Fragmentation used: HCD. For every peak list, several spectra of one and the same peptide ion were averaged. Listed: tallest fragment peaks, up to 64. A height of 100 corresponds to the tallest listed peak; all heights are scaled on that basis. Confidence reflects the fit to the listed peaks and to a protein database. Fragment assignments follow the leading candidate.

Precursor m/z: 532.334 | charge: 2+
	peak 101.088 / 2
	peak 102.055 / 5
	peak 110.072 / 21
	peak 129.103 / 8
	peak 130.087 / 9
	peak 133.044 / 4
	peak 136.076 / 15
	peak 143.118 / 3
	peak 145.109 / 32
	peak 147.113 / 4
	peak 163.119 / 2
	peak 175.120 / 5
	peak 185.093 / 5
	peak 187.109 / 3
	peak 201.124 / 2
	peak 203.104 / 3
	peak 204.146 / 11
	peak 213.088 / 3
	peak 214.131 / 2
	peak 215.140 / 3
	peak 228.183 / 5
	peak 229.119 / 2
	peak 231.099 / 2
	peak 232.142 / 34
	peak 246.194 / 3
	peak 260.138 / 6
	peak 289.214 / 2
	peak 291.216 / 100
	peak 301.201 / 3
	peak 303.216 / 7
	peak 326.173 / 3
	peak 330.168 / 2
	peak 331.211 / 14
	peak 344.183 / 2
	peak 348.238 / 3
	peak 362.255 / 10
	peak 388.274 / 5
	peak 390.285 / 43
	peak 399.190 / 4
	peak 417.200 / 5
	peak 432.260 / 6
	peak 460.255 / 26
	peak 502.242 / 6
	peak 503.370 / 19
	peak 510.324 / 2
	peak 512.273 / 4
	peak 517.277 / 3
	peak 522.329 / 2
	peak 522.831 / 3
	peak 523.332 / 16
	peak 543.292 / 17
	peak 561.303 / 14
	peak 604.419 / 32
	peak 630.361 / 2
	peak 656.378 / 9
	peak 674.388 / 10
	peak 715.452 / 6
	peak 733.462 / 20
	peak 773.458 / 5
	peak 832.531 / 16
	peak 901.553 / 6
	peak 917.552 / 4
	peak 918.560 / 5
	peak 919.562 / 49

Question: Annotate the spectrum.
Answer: 291.216 (y1) | 390.285 (y2) | 503.370 (y3) | 604.419 (y4) | 733.462 (y5) | 832.531 (y6) | 232.142 (b1) | 331.211 (b2) | 460.255 (b3) | 561.303 (b4) | 674.388 (b5) | 773.458 (b6) | 715.452 (y5-18) | 543.292 (b4-18) | 656.378 (b5-18) | 204.146 (a1) | 303.216 (a2) | 432.260 (a3) | 523.332 (parent-18(2+)) | 201.124 (internal VE-28) | 203.104 (internal ET-28) | 213.088 (internal ET-18) | 215.140 (internal TL) | 229.119 (internal VE) | 231.099 (internal ET) | 326.173 (internal ETL-18) | 330.168 (internal VET) | 344.183 (internal ETL) | 102.055 (immonium E) | 145.109 (intact tag)

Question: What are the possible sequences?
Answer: (+144.10)-SVETLVK(+144.10), probability 0.99

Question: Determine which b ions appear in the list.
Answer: b1, b2, b3, b4, b5 and b6.

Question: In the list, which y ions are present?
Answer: y1, y2, y3, y4, y5 and y6.

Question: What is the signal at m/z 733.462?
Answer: That's y5 at m/z 733.462, in other words the last 5 residues (ETLVK), charge 1+.